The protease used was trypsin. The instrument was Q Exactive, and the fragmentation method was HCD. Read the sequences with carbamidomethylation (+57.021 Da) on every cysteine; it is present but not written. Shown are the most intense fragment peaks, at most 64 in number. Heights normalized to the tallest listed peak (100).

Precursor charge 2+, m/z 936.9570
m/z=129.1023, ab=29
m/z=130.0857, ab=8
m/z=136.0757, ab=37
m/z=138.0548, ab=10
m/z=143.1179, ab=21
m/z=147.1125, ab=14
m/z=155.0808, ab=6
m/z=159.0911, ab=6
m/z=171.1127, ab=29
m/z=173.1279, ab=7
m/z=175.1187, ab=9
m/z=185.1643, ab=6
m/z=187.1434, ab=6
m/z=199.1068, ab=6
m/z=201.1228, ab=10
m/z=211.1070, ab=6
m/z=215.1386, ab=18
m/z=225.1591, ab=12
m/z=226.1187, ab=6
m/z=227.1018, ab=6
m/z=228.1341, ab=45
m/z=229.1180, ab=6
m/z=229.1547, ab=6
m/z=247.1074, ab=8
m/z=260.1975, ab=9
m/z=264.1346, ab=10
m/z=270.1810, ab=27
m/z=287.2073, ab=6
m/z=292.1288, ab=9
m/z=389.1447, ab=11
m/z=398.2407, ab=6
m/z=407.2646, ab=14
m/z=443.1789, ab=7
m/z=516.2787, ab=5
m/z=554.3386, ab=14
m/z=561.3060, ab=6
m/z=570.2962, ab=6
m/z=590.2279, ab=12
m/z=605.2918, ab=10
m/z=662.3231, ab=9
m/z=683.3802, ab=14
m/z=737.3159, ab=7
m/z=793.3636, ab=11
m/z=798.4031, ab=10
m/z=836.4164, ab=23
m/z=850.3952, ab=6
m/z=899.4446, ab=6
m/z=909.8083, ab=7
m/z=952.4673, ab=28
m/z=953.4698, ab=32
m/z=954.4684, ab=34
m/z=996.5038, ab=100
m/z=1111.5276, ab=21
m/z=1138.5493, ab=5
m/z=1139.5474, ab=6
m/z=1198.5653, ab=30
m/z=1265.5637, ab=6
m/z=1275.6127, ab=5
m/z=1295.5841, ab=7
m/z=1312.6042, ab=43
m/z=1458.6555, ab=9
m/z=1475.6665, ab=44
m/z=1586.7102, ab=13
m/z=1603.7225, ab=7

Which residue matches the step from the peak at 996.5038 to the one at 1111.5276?
gap=115.0238; residue=aspartate (D); residue mass=115.0269

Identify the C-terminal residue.
Lysine, K.

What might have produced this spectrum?
GLVQYNSDPTDEFFLK
Probability: 0.99

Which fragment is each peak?
m/z 147.1125: y1+
m/z 260.1975: y2+
m/z 407.2646: y3+
m/z 554.3386: y4+
m/z 683.3802: y5+
m/z 798.4031: y6+
m/z 899.4446: y7+
m/z 996.5038: y8+
m/z 1111.5276: y9+
m/z 1198.5653: y10+
m/z 1312.6042: y11+
m/z 1475.6665: y12+
m/z 1603.7225: y13+
m/z 171.1127: b2+
m/z 270.1810: b3+
m/z 398.2407: b4+
m/z 561.3060: b5+
m/z 129.1023: y1-H2O+
m/z 130.0857: y1-NH3+
m/z 1295.5841: y11-NH3+
m/z 1458.6555: y12-NH3+
m/z 1586.7102: y13-NH3+
m/z 793.3636: y13-H2O++
m/z 143.1179: a2+
m/z 199.1068: internal PT
m/z 228.1341: internal VQ
m/z 264.1346: internal QY-CO
m/z 292.1288: internal QY
m/z 443.1789: internal PTDE
m/z 737.3159: internal PTDEFF
m/z 136.0757: imm(Y)

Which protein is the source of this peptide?
Collagen alpha-3(VI) chain (COL6A3, P12111), residues 1679 to 1694.

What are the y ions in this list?
y1, y2, y3, y4, y5, y6, y7, y8, y9, y10, y11, y12 and y13.

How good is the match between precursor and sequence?
The error is +2.8 ppm, given a calculated m/z of 936.9543.